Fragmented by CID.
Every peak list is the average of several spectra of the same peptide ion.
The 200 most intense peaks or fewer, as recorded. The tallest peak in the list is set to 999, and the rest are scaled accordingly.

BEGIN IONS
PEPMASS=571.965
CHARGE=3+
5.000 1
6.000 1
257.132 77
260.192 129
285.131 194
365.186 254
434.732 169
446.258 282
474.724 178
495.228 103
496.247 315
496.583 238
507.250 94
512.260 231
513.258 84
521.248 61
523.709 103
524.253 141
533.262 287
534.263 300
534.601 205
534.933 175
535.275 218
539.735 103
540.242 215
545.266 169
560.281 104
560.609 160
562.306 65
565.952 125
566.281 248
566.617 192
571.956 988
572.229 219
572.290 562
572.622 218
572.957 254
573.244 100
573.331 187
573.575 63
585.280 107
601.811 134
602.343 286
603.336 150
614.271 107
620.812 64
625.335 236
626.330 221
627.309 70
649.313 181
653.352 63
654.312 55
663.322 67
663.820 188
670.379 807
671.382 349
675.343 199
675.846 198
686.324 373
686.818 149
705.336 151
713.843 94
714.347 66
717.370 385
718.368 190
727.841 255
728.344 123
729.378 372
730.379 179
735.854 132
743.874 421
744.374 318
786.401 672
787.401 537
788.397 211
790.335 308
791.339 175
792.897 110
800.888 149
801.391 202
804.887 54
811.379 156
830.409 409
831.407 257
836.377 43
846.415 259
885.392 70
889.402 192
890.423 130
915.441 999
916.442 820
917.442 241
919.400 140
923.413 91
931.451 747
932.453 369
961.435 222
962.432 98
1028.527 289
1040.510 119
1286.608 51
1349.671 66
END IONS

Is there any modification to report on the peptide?
No modifications to list.

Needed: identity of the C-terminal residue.
Lysine, symbol K.

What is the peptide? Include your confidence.
LNHFIKDEDGVGEIK
Confidence: very strong

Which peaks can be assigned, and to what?
260.192 [y2+]; 365.186 [b3+]; 434.732 [b7++]; 446.258 [y4+]; 495.228 [b4-NH3+]; 496.247 [y13+++]; 496.583 [y13+++ isotope]; 512.260 [b4+]; 513.258 [b4+ isotope]; 534.263 [y14+++]; 534.601 [y14+++ isotope]; 534.933 [y14+++ 2nd isotope]; 535.275 [y14+++ 3rd isotope]; 545.266 [y10++]; 565.952 [p-H2O+++]; 566.281 [p-NH3+++]; 566.617 [p-NH3+++ isotope]; 571.956 [p+++]; 572.290 [p+++ isotope]; 572.622 [p+++ 2nd isotope]; 572.957 [p+++ 3rd isotope]; 585.280 [b10++]; 601.811 [y11++]; 602.343 [y6+]; 603.336 [y6+ isotope]; 625.335 [b5+]; 654.312 [b12-H2O++]; 663.322 [b12++]; 675.343 [y12++]; 675.846 [y12++ isotope]; 717.370 [y7+]; 718.368 [y7+ isotope]; 727.841 [b13++]; 728.344 [b13++ isotope]; 743.874 [y13++]; 744.374 [y13++ isotope]; 800.888 [y14++]; 801.391 [y14++ isotope]; 846.415 [y8+]; 961.435 [y9+]; 962.432 [y9+ isotope]; 1349.671 [y12+]